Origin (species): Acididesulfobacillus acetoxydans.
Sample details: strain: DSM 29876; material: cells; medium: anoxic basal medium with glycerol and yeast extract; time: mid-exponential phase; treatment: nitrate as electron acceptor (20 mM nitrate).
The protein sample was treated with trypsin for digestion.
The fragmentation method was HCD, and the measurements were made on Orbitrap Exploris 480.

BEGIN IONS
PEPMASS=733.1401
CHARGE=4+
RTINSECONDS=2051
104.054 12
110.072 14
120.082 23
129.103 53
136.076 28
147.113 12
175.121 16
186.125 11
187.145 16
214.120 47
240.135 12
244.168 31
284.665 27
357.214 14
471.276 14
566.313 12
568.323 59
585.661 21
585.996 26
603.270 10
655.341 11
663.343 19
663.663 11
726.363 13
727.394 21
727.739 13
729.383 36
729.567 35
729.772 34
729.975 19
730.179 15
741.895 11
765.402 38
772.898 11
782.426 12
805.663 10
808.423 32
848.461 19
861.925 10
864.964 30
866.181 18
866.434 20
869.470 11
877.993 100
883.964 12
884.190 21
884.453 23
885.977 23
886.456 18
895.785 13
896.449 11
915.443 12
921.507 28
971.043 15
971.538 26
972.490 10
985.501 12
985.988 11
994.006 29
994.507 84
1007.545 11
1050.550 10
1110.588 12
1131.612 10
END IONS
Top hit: LLLGGEAGAPDGYYVRPTIFGDVPPQAR, 60%
Measured neutral mass: 2928.531 Da
Labelled peaks: b11 (994.507); y5 (568.323); y7-17 (765.402); b16-17^2 (808.423); imm. Y (136.076); y5^2 (284.665); imm. F (120.082); y13^2 (727.394); y1 (175.121); y4 (471.276); b9 (782.426)